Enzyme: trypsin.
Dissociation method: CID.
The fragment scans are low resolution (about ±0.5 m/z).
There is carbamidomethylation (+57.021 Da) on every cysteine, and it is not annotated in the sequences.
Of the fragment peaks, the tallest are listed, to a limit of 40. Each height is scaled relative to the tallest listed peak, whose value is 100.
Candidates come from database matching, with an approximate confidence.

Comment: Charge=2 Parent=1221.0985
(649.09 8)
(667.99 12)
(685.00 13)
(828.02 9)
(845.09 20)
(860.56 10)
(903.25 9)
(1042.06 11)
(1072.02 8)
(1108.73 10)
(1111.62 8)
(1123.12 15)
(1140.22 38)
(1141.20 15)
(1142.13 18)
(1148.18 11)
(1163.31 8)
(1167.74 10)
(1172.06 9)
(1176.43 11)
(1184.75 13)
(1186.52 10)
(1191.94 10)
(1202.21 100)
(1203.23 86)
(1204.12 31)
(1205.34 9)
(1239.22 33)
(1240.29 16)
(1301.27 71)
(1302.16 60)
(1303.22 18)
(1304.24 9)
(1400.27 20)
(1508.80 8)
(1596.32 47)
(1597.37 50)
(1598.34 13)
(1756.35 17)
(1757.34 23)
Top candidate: NIDDQVCPVVVPDDIIASQSEK
Confidence: 90%
Modified residues: only the fixed ones; Calculated monoisotopic mass: 2440.1792 Da; Mass error: +1.3 ppm; Backbone bonds with an ion: 6 of 21; Order not fixed by the main ion series: N1-V6, P8-V9, P12-I16, A17-K22
Ions assigned:
649.09	y6
667.99	b6-NH3
685.00	b6
828.02	b7-NH3
845.09	b7
1123.12	b10-NH3
1140.22	b10
1141.20	b10 iso1
1202.21	y11
1203.23	y11 iso1
1239.22	b11
1240.29	b11 iso1
1301.27	y12
1302.16	y12 iso1
1400.27	y13